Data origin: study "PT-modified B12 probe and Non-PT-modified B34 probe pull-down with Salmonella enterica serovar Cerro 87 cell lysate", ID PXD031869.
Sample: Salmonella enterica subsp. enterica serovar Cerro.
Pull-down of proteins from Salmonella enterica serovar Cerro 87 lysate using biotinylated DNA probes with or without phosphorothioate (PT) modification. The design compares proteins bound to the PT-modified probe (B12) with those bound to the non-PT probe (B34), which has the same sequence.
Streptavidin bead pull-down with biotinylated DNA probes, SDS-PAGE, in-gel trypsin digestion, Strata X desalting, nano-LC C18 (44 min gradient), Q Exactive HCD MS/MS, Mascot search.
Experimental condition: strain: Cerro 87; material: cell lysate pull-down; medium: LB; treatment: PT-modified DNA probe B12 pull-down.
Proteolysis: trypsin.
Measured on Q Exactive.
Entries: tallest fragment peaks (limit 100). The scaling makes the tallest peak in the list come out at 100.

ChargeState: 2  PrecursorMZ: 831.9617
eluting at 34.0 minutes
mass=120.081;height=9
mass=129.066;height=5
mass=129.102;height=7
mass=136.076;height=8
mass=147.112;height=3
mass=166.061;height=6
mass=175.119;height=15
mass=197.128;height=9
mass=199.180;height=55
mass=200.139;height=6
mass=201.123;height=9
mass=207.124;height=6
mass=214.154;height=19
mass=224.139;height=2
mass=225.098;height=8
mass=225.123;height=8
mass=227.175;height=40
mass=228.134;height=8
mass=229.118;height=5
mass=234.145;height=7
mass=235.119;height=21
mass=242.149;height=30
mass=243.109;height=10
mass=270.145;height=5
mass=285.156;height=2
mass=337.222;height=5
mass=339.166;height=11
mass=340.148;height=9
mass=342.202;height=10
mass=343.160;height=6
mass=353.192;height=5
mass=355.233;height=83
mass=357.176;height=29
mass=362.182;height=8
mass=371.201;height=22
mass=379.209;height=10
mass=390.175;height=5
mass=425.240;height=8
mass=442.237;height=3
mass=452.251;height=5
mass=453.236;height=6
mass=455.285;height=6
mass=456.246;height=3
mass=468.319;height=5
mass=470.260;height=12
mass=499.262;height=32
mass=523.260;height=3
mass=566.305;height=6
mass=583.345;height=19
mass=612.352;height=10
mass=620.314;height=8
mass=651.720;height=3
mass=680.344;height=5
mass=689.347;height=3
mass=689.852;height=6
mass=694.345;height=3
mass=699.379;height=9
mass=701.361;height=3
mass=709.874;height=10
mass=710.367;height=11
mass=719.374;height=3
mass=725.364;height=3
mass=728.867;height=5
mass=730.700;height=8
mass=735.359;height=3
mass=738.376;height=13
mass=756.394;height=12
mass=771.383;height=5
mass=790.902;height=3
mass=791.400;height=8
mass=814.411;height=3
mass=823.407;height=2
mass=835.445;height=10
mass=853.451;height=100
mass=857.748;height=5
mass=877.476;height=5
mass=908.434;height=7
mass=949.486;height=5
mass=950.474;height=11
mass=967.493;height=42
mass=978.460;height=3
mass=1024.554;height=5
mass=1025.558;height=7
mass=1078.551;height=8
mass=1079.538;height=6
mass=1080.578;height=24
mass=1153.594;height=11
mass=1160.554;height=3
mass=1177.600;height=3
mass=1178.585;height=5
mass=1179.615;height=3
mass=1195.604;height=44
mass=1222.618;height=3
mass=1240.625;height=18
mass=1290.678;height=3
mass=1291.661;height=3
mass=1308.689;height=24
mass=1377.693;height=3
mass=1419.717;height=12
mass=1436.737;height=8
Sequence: IIQIDINPGSIGAHSK (prob. 0.99)
Formula: C73H123N21O23; Mass error: -0.7 ppm; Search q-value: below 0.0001; Observed mass: 1661.909 Da
Fragment assignments:
mz,ion
853.451,y9
355.233,b3
199.180,a2
1195.604,y12
967.493,y10
227.175,b2
499.262,y5
242.149,IQ internal
357.176,QID internal
1080.578,y11
1308.689,y13
371.201,y3
583.345,b5
214.154,IQ-CO internal
470.260,IQID internal
1419.717,y14-NH3
756.394,y8
710.367,y14-NH3^2
950.474,y10-NH3
379.209,IGAH internal
709.874,y14-H2O^2
342.202,IDI internal
835.445,y9-H2O
201.123,SI internal
699.379,y7
225.098,HS internal
228.134,IN internal
1436.737,y14
234.145,y2
129.102,y1-H2O
343.160,DIN internal
200.139,IN-CO internal
353.192,y3-H2O
949.486,y10-H2O
337.222,b3-H2O
129.066,GA internal
229.118,ID internal
468.319,b4
1178.585,y12-NH3
442.237,y4
456.246,IDIN internal
1177.600,y12-H2O
147.112,y1
1291.661,y13-NH3
1290.678,y13-H2O